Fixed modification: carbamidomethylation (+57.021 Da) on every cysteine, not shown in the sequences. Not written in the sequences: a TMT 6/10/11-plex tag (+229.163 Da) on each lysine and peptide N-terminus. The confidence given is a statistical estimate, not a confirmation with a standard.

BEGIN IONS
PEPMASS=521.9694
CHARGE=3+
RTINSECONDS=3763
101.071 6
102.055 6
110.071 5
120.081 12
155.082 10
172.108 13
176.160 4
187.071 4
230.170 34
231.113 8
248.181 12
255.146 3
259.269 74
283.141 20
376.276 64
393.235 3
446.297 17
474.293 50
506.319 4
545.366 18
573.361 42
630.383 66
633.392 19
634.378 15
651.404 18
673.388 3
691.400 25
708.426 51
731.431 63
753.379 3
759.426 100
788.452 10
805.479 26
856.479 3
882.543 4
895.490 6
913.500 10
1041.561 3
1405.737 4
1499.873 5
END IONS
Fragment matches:
376.276: y1
651.404: y3
708.426: y4
805.479: y5
474.293: b2
573.361: b3
630.383: b4
759.426: b5
856.479: b6
913.500: b7
1041.561: b8
506.319: y2-17
633.392: y3-18
634.378: y3-17
691.400: y4-17
788.452: y5-17
895.490: b7-18
446.297: a2
545.366: a3
731.431: a5
155.082: int(PG)
187.071: int(GE)
283.141: int(PGQ)
101.071: immonium Q
102.055: immonium E
120.081: immonium F
230.170: tag ion
Sequence: PFVGEPGQFK
Est. probability: 99%
Formula: C69[13C]8H116N14[15N]2O18; Calculated mass: 1562.8863 Da; Matched intensity: 83%; Bonds covered: 8 of 9; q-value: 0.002; Protein: Phosphopentomutase (drm, P46353); Position in protein: 200-209; Taxon: Bacillus subtilis; Stretches of unproven order: P1-F2

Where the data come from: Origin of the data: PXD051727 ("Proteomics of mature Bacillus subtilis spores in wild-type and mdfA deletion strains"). The biological source of the sample is Bacillus subtilis PY79. Recorded for this sample: strain: PY79; material: mature spores; extract: high pH reversed-phase peptide fraction; fraction: 6. Protease for the digest: trypsin. Instrument = Orbitrap Fusion.